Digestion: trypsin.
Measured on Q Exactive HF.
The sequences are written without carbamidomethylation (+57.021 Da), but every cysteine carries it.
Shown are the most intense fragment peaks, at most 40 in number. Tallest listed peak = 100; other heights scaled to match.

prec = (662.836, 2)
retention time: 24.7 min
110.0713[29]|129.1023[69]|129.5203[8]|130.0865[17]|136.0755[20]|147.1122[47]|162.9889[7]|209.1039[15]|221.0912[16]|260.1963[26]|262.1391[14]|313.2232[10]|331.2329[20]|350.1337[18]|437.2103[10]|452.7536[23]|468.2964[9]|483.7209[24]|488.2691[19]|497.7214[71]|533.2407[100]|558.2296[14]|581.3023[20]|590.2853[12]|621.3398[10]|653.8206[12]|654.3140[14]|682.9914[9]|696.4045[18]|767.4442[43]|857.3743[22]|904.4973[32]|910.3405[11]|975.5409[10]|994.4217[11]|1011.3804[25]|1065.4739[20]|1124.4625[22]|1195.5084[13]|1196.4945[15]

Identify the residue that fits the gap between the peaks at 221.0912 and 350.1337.
A difference of 129.0425 is observed; it matches glutamate (E), residue mass 129.0426.

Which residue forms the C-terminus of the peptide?
K, lysine.

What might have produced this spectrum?
1) YGEAHAEVHAIK: 0.99

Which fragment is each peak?
147.1122: y1+ +K, 260.1963: y2+ +I, 331.2329: y3+ +A, 468.2964: y4+ +H, 696.4045: y6+ +EV, 767.4442: y7+ +A, 904.4973: y8+ +H, 452.7536: y8++, 975.5409: y9+ +A, 488.2691: y9++, 581.3023: y11++ +GE, 221.0912: b2+ +YG, 350.1337: b3+ +E, 558.2296: b5+ +AH, 857.3743: b8+ +AEV, 497.7214: b9++ +H, 1065.4739: b10+ +A, 533.2407: b10++, 129.1023: y1-H2O+, 130.0865: y1-NH3+, 313.2232: y3-H2O+, 654.3140: parent-NH3++, 209.1039: internal-AH, 437.2103: internal-HAEV, 110.0713: immonium H, 136.0755: immonium Y

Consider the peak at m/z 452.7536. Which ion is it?
The peak at m/z 452.7536 belongs to y8++, i.e. the last 8 residues (HAEVHAIK), charge 2+.

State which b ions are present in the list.
b2, b3, b5, b8, b9 and b10.

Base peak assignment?
Identity of m/z 533.2407: b10++ - the first 10 residues (YGEAHAEVHA), charge 2+.